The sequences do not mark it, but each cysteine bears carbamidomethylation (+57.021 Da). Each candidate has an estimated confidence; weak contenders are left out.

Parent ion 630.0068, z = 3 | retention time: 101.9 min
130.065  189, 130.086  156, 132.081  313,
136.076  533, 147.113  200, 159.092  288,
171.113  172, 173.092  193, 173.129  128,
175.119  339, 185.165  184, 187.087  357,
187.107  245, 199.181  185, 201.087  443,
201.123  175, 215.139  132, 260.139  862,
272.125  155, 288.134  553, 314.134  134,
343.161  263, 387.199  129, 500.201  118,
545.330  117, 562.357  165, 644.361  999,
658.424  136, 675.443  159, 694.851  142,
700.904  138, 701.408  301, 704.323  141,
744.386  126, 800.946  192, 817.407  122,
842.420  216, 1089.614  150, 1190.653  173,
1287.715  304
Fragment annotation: y1-NH3 at 130.086; y1 at 147.113; imm(W) at 159.092; internal-AE-CO at 173.092; internal-LS-CO at 173.129; internal-AE at 201.087; internal-LS at 201.123; a2 at 260.139; b2 at 288.134; internal-PTD at 314.134; internal-PTDAD at 500.201; y5-NH3 at 545.330; y5 at 562.357; y12++ at 644.361; y6 at 675.443; y13++ at 700.904; y15++ at 800.946; y10 at 1089.614; y11 at 1190.653; y12 at 1287.715
Assignment: TWAELPTDADLLSTVKK
Match confidence: very strong, 99%
Modified residues: none | Error: -0.2 ppm | Explained intensity: 56% | Bond coverage: 8 of 16 | Protein match: GRAM domain-containing protein (NEMVEDRAFT_v1g245645, A7SJE4) | Protein's organism: Nematostella vectensis | Order not fixed by the main ion series: T1-W2, A3-E4, D8-L11, S13-K16

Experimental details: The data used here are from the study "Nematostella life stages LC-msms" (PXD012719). Species of origin: Nematostella vectensis. The digesting enzyme was trypsin. Acquisition: HCD on Q Exactive.